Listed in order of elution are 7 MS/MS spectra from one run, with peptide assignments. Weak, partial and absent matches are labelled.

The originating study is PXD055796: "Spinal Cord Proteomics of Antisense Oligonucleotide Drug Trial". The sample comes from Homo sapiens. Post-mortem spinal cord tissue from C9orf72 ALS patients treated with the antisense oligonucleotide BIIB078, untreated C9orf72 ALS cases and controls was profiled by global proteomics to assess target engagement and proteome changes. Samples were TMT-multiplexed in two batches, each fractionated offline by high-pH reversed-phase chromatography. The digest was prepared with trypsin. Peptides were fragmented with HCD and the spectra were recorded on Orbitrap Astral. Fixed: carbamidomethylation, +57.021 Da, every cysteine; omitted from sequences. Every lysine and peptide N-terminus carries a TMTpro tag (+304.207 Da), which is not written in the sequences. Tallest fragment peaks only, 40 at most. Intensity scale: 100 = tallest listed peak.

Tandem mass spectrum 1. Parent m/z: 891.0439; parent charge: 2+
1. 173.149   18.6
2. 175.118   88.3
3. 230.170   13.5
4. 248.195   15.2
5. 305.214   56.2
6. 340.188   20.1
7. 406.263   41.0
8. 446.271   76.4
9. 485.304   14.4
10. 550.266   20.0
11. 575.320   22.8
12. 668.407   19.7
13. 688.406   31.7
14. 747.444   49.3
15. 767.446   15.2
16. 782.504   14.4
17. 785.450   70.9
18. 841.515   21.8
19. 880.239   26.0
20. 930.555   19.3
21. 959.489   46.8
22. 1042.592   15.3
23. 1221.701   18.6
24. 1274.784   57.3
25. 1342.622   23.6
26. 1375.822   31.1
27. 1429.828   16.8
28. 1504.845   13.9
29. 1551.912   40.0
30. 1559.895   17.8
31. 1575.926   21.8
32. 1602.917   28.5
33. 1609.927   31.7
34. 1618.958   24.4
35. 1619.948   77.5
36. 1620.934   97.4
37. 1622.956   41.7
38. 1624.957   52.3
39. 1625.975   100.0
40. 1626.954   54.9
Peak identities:
y1 +R 175.118
y4 +ASI 446.271
y5 +E 575.320
y6 +I 688.406
y7 +P 785.450
y9 +GK 1274.784
y10 +T 1375.822
b1 +T 406.263
b7++ 668.407
b9++ +AS 747.444
y7-H2O 767.446
PIE internal 340.188
whole tag 305.214
Potential peptides:
  TTGKPIEASIR: confident

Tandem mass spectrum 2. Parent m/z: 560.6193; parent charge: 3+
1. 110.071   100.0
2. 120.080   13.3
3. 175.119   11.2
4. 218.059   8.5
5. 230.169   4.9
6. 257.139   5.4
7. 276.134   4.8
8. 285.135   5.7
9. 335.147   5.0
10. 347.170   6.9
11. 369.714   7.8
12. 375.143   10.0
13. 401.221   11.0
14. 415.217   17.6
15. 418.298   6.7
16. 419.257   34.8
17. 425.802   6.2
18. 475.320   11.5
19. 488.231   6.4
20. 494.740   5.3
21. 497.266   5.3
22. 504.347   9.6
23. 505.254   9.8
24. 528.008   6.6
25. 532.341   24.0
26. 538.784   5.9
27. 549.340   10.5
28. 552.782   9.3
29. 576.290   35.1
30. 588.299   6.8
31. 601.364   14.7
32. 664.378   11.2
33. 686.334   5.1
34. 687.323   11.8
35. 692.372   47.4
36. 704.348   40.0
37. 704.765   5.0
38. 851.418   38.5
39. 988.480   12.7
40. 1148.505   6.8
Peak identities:
y1 +R 175.119
y2 +C 335.147
y4 +LG 505.254
y5 +A 576.290
y6 +Q 704.348
y7 +F 851.418
y8 +H 988.480
y8++ 494.740
y9 +C 1148.505
b1 +N 419.257
b2 +L 532.341
b3 +C 692.372
b4++ +H 415.217
b6++ +FQ 552.782
b7++ +A 588.299
y3-NH3 375.143
y4-NH3 488.231
y6-NH3 687.323
a2 504.347
a3 664.378
GC internal 218.059
HF-CO internal 257.139
FQ internal 276.134
HF internal 285.135
FQA internal 347.170
immonium H 110.071
immonium F 120.080
Potential peptides:
  NLCHFQALGCR: confident

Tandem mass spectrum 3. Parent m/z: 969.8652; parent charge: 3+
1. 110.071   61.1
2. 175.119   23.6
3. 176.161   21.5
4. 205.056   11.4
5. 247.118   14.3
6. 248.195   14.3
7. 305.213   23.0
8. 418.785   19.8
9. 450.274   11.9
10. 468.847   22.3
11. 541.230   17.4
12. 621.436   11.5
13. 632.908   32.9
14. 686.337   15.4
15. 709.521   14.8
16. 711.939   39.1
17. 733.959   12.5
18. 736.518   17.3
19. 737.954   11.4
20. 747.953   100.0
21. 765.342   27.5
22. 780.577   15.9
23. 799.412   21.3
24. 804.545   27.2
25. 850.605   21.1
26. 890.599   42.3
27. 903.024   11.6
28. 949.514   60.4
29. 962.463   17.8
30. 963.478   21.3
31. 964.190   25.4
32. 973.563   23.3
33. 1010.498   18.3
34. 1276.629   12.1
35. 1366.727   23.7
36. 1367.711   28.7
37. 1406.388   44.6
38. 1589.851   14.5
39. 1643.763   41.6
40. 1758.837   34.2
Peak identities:
y1 +R 175.119
y7 799.412
y8 +Y 962.463
y11 +SNI 1276.629
y14 +TEH 1643.763
y15 +D 1758.837
b2 +KL 850.605
b6++ 632.908
b8++ +TE 747.953
b12++ 973.563
y5-NH3 541.230
a1 709.521
precursor-NH3+++ 964.190
immonium H 110.071
whole tag 305.213
Potential peptides:
  KLISVDTEHSNIYLQNGPDR: fairly confident

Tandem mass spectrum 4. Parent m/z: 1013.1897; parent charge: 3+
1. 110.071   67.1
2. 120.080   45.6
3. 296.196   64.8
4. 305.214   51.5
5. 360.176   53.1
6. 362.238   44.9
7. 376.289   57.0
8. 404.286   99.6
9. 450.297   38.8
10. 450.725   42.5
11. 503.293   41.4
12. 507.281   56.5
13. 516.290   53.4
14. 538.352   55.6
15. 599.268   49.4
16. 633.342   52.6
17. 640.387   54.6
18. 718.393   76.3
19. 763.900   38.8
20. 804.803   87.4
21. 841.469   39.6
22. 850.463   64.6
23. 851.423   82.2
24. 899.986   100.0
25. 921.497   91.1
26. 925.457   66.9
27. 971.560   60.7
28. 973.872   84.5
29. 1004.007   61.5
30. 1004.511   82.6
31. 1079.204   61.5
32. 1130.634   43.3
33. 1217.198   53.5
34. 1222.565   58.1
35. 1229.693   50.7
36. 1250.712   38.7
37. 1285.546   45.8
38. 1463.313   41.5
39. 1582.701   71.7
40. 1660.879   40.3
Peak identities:
y5 925.457
y14++ 1004.007
b1 +V 404.286
b8 1130.634
b9 +V 1229.693
b14++ 899.986
y7-NH3 1222.565
a1 376.289
PVV internal 296.196
immonium H 110.071
immonium F 120.080
whole tag 305.214
y14++ 13C 1004.511
Potential peptides:
  VVNSETPVVVDFHAQWCGPCK: fairly confident

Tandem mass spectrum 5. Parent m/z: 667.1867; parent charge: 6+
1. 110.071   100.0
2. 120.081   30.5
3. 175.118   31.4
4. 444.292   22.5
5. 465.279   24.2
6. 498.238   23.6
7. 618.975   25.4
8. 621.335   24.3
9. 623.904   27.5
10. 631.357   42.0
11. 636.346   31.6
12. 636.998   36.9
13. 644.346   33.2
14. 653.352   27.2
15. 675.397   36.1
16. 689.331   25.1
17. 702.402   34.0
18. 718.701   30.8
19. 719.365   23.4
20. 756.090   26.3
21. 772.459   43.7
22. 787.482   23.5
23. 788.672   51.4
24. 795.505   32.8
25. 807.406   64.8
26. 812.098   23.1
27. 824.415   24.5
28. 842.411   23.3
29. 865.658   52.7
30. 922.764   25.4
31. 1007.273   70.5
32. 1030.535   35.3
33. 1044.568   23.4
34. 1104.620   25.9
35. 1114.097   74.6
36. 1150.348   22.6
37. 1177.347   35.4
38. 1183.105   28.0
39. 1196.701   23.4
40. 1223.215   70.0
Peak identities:
y1 +R 175.118
y4 +GVL 444.292
y13++ 702.402
b16+++ 718.701
immonium H 110.071
immonium F 120.081
Potential peptides:
  NETLDATHLAEFHQIEGVVADHGLTLGHLMGVLR: tentative
  SILSKYDEELEGERPHSFRLEQGGTADGLR: doubtful
Different peptides fit this precursor.

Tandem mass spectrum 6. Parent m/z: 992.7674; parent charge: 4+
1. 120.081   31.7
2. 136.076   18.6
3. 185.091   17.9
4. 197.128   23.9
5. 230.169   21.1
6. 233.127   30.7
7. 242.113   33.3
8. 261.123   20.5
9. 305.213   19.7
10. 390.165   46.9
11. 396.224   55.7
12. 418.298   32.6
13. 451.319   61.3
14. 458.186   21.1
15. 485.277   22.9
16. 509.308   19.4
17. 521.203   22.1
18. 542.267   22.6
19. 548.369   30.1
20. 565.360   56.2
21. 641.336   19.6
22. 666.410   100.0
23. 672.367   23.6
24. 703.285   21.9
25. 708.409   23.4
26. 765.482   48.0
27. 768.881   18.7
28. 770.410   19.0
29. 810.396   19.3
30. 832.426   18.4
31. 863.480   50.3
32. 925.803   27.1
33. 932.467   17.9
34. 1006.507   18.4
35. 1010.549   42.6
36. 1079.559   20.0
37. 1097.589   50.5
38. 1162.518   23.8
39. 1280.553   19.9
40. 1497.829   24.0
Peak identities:
y1 +K 451.319
y2 +N 565.360
y3 +T 666.410
y4 +V 765.482
y10 1497.829
b1 +L 418.298
b5 863.480
b6 +F 1010.549
b7 +S 1097.589
b7-H2O 1079.559
SP internal 185.091
YP-CO internal 233.127
PSG internal 242.113
YP internal 261.123
PYE internal 390.165
PGLQ internal 396.224
PSGSE internal 458.186
PGLQI internal 509.308
PYEM internal 521.203
PGLQIY internal 672.367
immonium F 120.081
immonium Y 136.076
whole tag 305.213
Potential peptides:
  LQSTEFSPSGSETGSPGLQIYPYEMLVVTNK: fairly confident

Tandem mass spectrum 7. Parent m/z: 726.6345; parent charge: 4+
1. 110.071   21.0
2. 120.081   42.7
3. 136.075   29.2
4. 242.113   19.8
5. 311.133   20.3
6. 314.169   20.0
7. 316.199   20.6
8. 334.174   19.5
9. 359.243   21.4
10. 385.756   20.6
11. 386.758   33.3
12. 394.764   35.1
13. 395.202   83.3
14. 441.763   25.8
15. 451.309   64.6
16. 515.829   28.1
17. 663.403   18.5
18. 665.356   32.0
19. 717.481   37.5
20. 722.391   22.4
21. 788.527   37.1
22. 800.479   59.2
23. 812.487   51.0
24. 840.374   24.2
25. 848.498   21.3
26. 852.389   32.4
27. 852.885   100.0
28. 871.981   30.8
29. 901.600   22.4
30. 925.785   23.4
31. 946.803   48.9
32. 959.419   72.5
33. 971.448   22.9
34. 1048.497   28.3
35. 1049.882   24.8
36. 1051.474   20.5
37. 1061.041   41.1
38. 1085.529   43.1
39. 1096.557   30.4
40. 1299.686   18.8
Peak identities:
y3 +GYR 395.202
y8 971.448
y15++ 852.389
b4 717.481
b5 +A 788.527
b6 +I 901.600
y20-NH3++ 1085.529
PGS internal 242.113
AIE internal 314.169
immonium Y 136.075
Potential peptides:
  VLLSAIEGIPGSDYVNANYIDGYR: fairly confident